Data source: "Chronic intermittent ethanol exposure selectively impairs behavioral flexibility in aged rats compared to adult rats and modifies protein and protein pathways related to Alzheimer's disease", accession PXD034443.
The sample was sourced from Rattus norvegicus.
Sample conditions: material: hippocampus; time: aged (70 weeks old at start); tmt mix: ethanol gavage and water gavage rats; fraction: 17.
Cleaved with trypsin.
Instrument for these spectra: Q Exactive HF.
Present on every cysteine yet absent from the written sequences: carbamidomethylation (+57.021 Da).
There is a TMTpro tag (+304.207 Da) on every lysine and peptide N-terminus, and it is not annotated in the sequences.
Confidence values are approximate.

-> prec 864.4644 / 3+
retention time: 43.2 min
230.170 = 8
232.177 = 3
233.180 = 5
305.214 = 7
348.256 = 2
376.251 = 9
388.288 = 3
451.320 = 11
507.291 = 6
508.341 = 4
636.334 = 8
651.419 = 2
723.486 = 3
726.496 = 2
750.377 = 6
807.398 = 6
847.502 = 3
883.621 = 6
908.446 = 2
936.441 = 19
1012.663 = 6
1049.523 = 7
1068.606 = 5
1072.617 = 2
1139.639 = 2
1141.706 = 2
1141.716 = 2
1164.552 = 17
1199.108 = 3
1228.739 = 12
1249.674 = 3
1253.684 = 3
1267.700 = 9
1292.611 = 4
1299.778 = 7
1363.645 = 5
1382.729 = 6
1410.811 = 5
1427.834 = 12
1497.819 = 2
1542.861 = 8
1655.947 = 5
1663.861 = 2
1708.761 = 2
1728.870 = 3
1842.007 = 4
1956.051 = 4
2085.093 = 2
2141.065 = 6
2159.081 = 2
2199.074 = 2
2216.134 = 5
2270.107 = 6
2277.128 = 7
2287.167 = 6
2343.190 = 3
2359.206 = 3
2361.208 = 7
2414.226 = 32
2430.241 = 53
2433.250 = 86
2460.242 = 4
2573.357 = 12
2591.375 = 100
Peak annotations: y1 at 451.320 | y2 at 883.621 | y3 at 1012.663 | y4 at 1141.706 | y5 at 1228.739 | y6 at 1299.778 | y7 at 1427.834 | y8 at 1542.861 | y9 at 1655.947 | y11 at 1842.007 | y12 at 1956.051 | y13 at 2085.093 | y14 at 2216.134 | b1 at 376.251 | b2 at 507.291 | b3 at 636.334 | b4 at 750.377 | b5 at 807.398 | b6 at 936.441 | b7 at 1049.523 | b8 at 1164.552 | b9 at 1292.611 | b10 at 1363.645 | b13 at 1708.761 | b14 at 2141.065 | y7-NH3 at 1410.811 | a1 at 348.256 | a6 at 908.446 | precursor at 2591.375 | tag ion at 305.214
Ranked matches:
* AMENGEIDQASEEKK (confident)
Modified residues: only the fixed ones | Theoretical neutral mass: 2590.3730 Da | Matched intensity: 50% | Source protein: Oxysterol-binding protein-related protein 1 (Osbpl1a, Q8K4M9) | Taxon: Rattus norvegicus | Precursor neutral mass: 2590.371 Da | Order not fixed by the main ion series: none